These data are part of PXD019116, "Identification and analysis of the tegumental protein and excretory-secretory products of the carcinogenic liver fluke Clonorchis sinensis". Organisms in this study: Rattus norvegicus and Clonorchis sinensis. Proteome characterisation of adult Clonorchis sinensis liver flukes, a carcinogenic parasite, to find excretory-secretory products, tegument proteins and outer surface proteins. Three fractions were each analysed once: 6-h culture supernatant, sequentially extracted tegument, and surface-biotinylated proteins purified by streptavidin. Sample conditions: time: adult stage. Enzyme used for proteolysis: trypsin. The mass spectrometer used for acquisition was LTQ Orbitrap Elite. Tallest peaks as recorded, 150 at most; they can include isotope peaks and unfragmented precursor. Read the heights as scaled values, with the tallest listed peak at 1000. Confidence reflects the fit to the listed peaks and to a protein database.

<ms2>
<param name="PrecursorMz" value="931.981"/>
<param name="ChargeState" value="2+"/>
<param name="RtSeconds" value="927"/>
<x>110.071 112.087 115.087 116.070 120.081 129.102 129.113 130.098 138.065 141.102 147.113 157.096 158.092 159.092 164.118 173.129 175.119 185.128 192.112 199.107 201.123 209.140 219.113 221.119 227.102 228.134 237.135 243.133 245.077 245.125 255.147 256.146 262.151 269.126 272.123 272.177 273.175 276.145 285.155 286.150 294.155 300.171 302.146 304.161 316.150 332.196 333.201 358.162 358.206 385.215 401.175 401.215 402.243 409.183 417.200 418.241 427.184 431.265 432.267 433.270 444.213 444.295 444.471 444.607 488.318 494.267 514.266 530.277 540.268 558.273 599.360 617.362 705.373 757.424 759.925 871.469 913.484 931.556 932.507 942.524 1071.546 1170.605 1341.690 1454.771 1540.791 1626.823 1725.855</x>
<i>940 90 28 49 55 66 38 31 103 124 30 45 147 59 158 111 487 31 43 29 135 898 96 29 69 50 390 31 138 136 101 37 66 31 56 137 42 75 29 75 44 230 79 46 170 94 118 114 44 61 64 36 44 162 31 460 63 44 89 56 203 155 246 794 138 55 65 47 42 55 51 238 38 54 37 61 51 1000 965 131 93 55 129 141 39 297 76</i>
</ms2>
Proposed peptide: HVGDLGNVEANAQGVVQR (0.99)
Mods: none
Molecular formula: C77H127N27O27
Backbone bonds with an ion: 12 of 17
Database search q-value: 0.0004
Stretches of unproven order: G6-N7, A12-V15, V16-Q17
Peak labels: 110.07 imm. H, 112.09 imm. R-NH3, 129.10 internal-VG-CO, 129.11 imm. R, 157.10 internal-VG, 158.09 y1-NH3, 175.12 y1, 209.14 a2, 228.13 internal-VQ, 237.14 b2, 272.12 internal-VGD, 276.15 b3-H2O, 285.16 internal-LGN, 286.15 y2-NH3, 294.16 b3, 385.22 y3-NH3, 402.24 y3, 409.18 b4, 757.42 y7, 871.47 y8, 942.52 y9, 1071.55 y10, 1170.61 y11, 1341.69 y13, 1454.77 y14, 1626.82 y16, 1725.86 y17